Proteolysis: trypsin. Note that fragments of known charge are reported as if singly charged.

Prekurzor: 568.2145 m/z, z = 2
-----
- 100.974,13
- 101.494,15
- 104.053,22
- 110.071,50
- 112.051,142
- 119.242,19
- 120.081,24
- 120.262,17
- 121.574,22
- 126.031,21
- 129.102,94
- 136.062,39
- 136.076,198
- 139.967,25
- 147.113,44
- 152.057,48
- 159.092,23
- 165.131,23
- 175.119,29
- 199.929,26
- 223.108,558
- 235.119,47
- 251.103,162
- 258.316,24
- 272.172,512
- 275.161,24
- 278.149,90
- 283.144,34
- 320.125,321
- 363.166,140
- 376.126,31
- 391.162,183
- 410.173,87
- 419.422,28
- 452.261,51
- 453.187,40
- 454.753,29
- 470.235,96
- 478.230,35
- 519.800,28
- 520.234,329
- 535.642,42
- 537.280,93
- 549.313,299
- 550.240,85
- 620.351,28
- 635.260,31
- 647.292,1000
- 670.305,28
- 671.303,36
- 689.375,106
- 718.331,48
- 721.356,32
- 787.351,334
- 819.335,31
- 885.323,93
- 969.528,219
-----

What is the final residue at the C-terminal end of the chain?
Residue: arginine (R).

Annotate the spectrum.
175.119 → y1 +R
272.172 → y2 +P
453.187 → y3 +T[+79.9663]
550.240 → y4 +P
647.292 → y5 +P
718.331 → y6 +A
885.323 → y7 +S[+79.9663]
251.103 → b2 +SY
452.261 → y4-H3PO4
549.313 → y5-H3PO4
275.161 → y5-H3PO4²⁺
620.351 → y6-H3PO4
787.351 → y7-H3PO4
320.125 → b3-H3PO4
391.162 → b4-H3PO4
223.108 → a2
376.126 → internal-PPT[+79.9663]
136.076 → Y immonium

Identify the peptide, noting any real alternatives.
SYS[+79.9663]APPT[+79.9663]PR (prob. 0.99)

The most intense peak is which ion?
The ion at m/z 647.292 is y5, corresponding to the last 5 residues (PPTPR), charge 1+.

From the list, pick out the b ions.
b2.